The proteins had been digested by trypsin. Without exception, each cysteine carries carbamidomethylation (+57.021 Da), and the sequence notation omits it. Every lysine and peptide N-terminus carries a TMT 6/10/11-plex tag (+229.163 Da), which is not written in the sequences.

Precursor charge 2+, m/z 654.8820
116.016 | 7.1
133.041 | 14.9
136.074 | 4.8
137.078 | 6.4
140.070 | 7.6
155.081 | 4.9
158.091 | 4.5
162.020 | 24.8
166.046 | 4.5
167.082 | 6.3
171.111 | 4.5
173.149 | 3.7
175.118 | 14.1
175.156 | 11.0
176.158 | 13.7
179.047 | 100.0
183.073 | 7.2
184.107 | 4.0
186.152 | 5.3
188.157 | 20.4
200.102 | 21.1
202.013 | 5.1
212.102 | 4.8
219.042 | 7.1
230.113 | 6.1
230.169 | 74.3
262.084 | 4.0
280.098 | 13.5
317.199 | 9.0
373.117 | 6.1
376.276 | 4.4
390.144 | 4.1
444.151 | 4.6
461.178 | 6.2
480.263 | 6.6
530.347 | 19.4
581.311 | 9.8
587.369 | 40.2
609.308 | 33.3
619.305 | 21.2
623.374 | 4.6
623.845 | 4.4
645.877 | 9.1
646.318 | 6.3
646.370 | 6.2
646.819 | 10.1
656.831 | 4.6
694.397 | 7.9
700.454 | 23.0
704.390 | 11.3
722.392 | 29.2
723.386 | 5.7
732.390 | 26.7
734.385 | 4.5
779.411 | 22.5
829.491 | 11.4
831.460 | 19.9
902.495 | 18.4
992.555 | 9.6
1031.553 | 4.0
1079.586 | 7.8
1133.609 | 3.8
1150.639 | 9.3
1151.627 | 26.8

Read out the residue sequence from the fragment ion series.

The neutral mass calculated from the precursor m/z 654.8820 and charge 2+ is 1307.749 Da.

y series, reading in from the C-terminus, initial value water plus a proton (19.018):
y1 376.276: +357.258 = K(+229.16)
y3 530.347: +154.071 = a gap that could be G + P
y4 587.369: +57.022 = G
y5 700.454: +113.085 = L/I
y6 829.491: +129.037 = E
y7 992.555: +163.064 = Y
From the last y ion to the intact peptide (MH+): 316.20 = S with the terminal +229.16

b-ion series, N-terminus onward, starting at 1.007 (a proton):
b1 317.199: +316.192 = S with the terminal +229.16
b2 480.263: +163.064 = Y
b3 609.308: +129.045 = E
b4 722.392: +113.084 = L/I
b5 779.411: +57.019 = G
The whole peptide (MH+ - H2O) lies 511.34 above the last b ion, matching a gap, not read here

Putting the steps together: SYELG[154.071 Da]K. This is not a full sequence. Each L may be isoleucine.

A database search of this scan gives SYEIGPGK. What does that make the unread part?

154.071 Da is PG, whose residues add up to 154.074.
Calculated mass 1307.749 Da; observed 1307.749 Da.

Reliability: confident, 99%
Peak assignments: 376.276 (y1), 530.347 (y3), 587.369 (y4), 700.454 (y5), 829.491 (y6), 992.555 (y7), 317.199 (b1), 480.263 (b2), 609.308 (b3), 722.392 (b4), 779.411 (b5), 704.390 (b4-H2O), 581.311 (a3), 694.397 (a4), 645.877 (parent-H2O++), 646.370 (parent-NH3++), 212.102 (internal GPG), 136.074 (Y immonium), 230.169 (cleaved tag)